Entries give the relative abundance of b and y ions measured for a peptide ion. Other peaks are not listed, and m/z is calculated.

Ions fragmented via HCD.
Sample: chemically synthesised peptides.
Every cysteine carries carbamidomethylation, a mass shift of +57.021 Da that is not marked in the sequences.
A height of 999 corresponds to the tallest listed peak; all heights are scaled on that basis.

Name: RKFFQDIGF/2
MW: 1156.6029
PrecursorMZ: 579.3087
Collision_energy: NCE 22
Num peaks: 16
166.086 144 y1
223.108 225 y2
285.203 30 b2
336.192 160 y3
354.203 40 b5++
411.716 398 b6++
432.272 46 b3
451.219 35 y4
468.259 999 b7++
496.769 307 b8++
707.399 159 b5
726.346 21 y6
822.426 338 b6
873.414 12 y7
935.510 184 b7
992.531 83 b8

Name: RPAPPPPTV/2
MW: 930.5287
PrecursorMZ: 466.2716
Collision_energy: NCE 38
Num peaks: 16
118.086 36 y1
211.629 587 b4++
219.134 8 y2
254.161 78 b2
260.156 250 b5++
308.682 30 b6++
316.187 29 y3
325.198 999 b3
413.239 67 y4
422.251 379 b4
510.292 13 y5
519.304 63 b5
607.345 6 y6
616.357 27 b6
713.409 5 b7
814.457 19 b8

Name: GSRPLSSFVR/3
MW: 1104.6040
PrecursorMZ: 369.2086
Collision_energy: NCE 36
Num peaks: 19
145.061 60 b2
151.085 43 b3++
175.119 820 y1
199.611 6 b4++
256.153 6 b5++
274.187 704 y2
299.669 10 b6++
301.162 999 b3
398.215 160 b4
421.256 597 y3
481.283 29 y8++
508.288 639 y4
511.299 293 b5
524.799 19 y9++
595.320 352 y5
598.331 64 b6
685.363 31 b7
708.404 27 y6
805.457 33 y7

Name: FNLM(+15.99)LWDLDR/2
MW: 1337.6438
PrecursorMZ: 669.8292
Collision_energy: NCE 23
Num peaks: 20
175.119 120 y1
262.119 999 b2
290.146 162 y2
375.203 338 b3
403.230 176 y3
482.731 52 y7++
518.257 493 y4
522.238 342 b4
539.273 735 y8++
596.295 175 y9++
635.322 264 b5
704.336 690 y5
817.420 475 y6
821.401 87 b6
936.428 34 b7
964.456 364 y7
1049.512 20 b8
1077.540 346 y8
1164.539 18 b9
1191.583 34 y9

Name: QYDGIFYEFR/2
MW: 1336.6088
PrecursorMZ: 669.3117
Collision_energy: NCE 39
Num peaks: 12
175.119 421 y1
292.129 38 b2
322.187 824 y2
407.156 19 b3
451.230 198 y3
464.178 8 b4
614.293 416 y4
761.362 999 y5
874.446 119 y6
931.467 551 y7
1046.494 453 y8
1209.557 80 y9

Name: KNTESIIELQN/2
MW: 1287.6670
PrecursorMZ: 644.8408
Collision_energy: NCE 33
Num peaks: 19
133.061 820 y1
261.119 649 y2
337.179 27 b6++
344.193 76 b3
374.203 172 y3
393.721 133 b7++
458.243 146 b8++
473.235 145 b4
503.246 49 y4
514.785 12 b9++
560.267 175 b5
616.330 40 y5
673.352 942 b6
786.436 679 b7
915.478 999 b8
1028.562 253 b9
1046.536 319 y9
1156.621 62 b10
1160.579 70 y10

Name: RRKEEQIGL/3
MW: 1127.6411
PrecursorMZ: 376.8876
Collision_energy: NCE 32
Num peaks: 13
132.102 345 y1
157.108 9 b2++
189.123 250 y2
221.156 40 b3++
285.677 58 b4++
313.210 22 b2
350.198 424 b5++
414.228 999 b6++
470.770 116 b7++
499.281 368 b8++
570.347 10 b4
699.390 34 b5
827.448 61 b6

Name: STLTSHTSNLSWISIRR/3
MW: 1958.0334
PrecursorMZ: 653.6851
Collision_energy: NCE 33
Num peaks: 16
175.119 500 y1
189.087 277 b2
403.219 57 b4
415.753 52 y6++
531.336 85 y4
565.278 60 b11++
616.349 248 y10++
666.873 715 y11++
728.357 64 b7
735.402 405 y12++
778.918 930 y13++
829.442 999 y14++
885.984 348 y15++
917.532 60 y7
1042.516 60 b10
1129.548 82 b11